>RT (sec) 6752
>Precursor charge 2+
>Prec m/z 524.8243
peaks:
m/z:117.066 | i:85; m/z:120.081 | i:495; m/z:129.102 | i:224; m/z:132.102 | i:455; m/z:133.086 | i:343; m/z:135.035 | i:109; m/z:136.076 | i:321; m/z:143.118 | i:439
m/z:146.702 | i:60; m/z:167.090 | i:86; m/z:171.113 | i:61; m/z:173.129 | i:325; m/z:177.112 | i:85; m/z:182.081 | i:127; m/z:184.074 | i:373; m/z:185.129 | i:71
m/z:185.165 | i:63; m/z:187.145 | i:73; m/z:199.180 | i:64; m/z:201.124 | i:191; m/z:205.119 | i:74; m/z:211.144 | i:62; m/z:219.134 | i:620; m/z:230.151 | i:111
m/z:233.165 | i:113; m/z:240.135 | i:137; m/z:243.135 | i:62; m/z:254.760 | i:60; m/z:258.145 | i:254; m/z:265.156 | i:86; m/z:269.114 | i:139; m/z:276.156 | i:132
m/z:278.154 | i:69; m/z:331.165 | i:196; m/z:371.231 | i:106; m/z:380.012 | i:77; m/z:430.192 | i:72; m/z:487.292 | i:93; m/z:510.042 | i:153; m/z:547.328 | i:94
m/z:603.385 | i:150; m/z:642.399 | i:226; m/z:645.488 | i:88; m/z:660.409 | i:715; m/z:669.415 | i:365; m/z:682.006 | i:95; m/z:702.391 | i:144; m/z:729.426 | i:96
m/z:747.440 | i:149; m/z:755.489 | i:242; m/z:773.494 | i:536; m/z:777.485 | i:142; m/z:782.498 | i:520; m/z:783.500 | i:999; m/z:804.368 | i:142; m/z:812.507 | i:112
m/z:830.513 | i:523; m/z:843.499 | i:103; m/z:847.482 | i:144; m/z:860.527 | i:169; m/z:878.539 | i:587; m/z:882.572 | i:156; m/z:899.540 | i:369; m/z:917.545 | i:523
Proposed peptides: {"GLTKFILGSI": "very strong, 99%"}
Modified residues: none; Elemental formula: C50H85N11O13; Monoisotopic mass: 1047.6328 Da; Mass error: +1.2 ppm; Explained intensity: 51%; Bond coverage: 7 of 9; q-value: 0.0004; Protein: Interferon alpha-inducible protein 27, mitochondrial (IFI27, P40305); Precursor neutral mass: 1047.634 Da; Residues the ladder does not order: G1-L2, K4-F5
Peak labels:
132.102,y1
219.134,y2
276.156,y3
777.485,y7
878.539,y8
171.113,b2
547.328,b5
660.409,b6
773.494,b7
830.513,b8
917.545,b9
201.124,y2-H2O
258.145,y3-H2O
371.231,y4-H2O
860.527,y8-H2O
642.399,b6-H2O
755.489,b7-H2O
812.507,b8-H2O
899.540,b9-H2O
143.118,a2
230.151,int(TK)
120.081,immonium F

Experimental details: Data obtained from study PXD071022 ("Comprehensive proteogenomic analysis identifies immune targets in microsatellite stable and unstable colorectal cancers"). The sample derives from Homo sapiens. The sample: material: primary tumor tissue (colon); clinical group: colorectal adenocarcinoma; extract: HLA class I peptides (W6/32 immunoprecipitation). Protease digestion: not performed. The instrument was Orbitrap Ascend.